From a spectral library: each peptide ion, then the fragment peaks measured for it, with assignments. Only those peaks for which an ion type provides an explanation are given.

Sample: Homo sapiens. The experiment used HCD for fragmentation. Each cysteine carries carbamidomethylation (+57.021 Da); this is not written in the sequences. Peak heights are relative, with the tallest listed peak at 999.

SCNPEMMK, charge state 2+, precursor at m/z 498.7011
[104.054, 65] imm M
[129.103, 357] y1-H2O+
[130.087, 170] y1-NH3+
[133.044, 193] imm C(cam)
[147.113, 275] y1+
[220.076, 172] a2+
[230.060, 87] b2-H2O+
[248.071, 616] b2+
[278.154, 226] y2+
[318.149, 64] y5++
[341.147, 169] int NPE
[358.144, 469] int PEM
[362.113, 65] b3+
[409.195, 377] y3+
[472.187, 193] int NPEM
[489.184, 65] int PEMM
[538.237, 125] y4+
[635.291, 999] y5+
[732.309, 99] y6-NH3+
[749.333, 619] y6+
Match probability: 0.99

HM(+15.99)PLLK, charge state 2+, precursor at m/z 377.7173
[110.072, 893] imm H
[129.103, 999] y1-H2O+
[130.087, 945] y1-NH3+
[147.113, 889] y1+
[221.104, 781] b2-CH4SO+
[242.186, 93] y2-H2O+
[260.197, 312] y2+
[267.092, 30] b2-H2O+
[285.102, 871] b2+
[324.228, 152] int PLL
[345.719, 342] p-CH4SO++
[358.179, 149] int M(+15.99)PL
[364.147, 35] b3-H2O+
[373.279, 65] y3+
[382.153, 70] b3+
[431.239, 416] b4-CH4SO+
[470.335, 466] y4+
[471.266, 64] int M(+15.99)PLL
[495.239, 474] b4+
[544.325, 359] b5-CH4SO+
[553.373, 286] y5-CH4SO+
[580.332, 69] a5+
[608.321, 143] b5+
[617.369, 96] y5+
Match probability: 0.99

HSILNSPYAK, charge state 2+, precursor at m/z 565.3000
[110.071, 266] imm H
[129.102, 254] y1-H2O+
[130.086, 111] y1-NH3+
[136.076, 593] imm Y
[147.113, 292] y1+
[157.097, 305] int SP-CO
[185.092, 388] int SP
[200.139, 147] y2-H2O+
[201.122, 36] y2-NH3+
[207.112, 35] int YA-CO
[218.150, 851] y2+
[225.098, 200] b2+
[233.128, 100] int PY-CO
[235.107, 29] int YA
[261.123, 113] int PY
[320.169, 73] b3-H2O+
[330.144, 660] int SPY-H2O
[332.160, 107] int PYA
[338.181, 123] b3+
[348.155, 872] int SPY
[381.213, 775] y3+
[419.192, 967] int SPYA
[433.254, 98] b4-H2O+
[451.266, 121] b4+
[478.265, 459] y4+
[547.287, 999] y5-H2O+
[556.302, 171] p-H2O++
[679.339, 27] y6+
[792.430, 32] y7+
[905.506, 100] y8+
[992.543, 98] y9+
Match probability: 0.90